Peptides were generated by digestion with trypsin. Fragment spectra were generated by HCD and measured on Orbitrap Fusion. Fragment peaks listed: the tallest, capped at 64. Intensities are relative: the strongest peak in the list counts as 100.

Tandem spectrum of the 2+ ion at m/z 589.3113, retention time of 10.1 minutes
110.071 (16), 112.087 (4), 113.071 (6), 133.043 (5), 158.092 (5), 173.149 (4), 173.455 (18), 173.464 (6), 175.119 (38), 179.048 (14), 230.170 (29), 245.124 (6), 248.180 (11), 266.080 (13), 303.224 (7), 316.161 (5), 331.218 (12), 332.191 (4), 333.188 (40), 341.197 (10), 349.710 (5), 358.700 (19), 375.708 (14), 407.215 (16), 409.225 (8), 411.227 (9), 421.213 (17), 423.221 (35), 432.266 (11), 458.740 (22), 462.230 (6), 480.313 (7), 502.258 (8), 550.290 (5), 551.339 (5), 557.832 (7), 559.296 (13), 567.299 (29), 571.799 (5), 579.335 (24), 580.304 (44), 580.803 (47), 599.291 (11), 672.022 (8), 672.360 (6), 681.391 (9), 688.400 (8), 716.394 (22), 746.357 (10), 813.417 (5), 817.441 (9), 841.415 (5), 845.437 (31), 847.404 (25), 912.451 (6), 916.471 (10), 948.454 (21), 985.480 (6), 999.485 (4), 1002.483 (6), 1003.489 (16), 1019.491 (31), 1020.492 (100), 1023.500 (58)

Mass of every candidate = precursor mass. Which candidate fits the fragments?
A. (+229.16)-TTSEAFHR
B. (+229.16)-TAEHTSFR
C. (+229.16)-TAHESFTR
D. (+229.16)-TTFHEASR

D = (+229.16)-TTFHEASR. b and y ions matched: 7 for A, 6 for B, 5 for C and 16 for D.

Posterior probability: 0.99
What each peak is:
- parent-NH3++, 580.803
- parent-H2O++, 580.304
- y(3), 333.188
- y(1), 175.119
- b(5)++, 423.221
- b(5), 845.437
- cleaved tag, 230.170
- y(7), 847.404
- b(3), 579.335
- b(6)++, 458.740
- b(4), 716.394
- b(4)++, 358.700
- Imm-H, 110.071
- b(1), 331.218
- y(5), 599.291
- b(2), 432.266
- y(6), 746.357
- b(6), 916.471
- a(5), 817.441
- b(7)++, 502.258
- a(4), 688.400
- a(1), 303.224
- y(2)-NH3, 245.124
- y(4), 462.230
- y(3)-NH3, 316.161
- a(3), 551.339
- y(1)-NH3, 158.092
- Imm-R-NH3, 112.087